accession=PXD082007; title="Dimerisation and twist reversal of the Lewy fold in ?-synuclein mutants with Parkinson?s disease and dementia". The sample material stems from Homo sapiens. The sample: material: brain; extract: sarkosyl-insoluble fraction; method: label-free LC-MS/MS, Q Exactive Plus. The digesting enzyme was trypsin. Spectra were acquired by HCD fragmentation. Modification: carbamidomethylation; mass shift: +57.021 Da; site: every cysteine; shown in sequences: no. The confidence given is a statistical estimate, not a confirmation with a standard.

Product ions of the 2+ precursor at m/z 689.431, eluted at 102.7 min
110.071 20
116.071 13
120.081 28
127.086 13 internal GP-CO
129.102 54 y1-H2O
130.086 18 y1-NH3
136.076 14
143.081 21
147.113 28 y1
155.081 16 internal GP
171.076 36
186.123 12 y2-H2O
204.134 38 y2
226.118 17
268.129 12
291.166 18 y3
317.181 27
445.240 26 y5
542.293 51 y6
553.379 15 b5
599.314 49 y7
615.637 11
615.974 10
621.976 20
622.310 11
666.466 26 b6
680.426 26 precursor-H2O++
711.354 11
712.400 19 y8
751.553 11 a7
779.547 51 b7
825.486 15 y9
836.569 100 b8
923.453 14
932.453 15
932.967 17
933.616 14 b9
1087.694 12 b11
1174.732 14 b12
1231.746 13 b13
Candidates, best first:
- LLRAVILGPPGSGK | 99%
Monoisotopic mass: 1376.8504 Da | Matched intensity: 68% | Backbone bonds with an ion: 8 of 13 | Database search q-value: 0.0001 | Protein: Adenylate kinase 4, mitochondrial (AK4, P27144) | Taxon: Homo sapiens | Neutral mass: 1376.847 Da | Residues the ladder does not order: L1-V5, P10-G11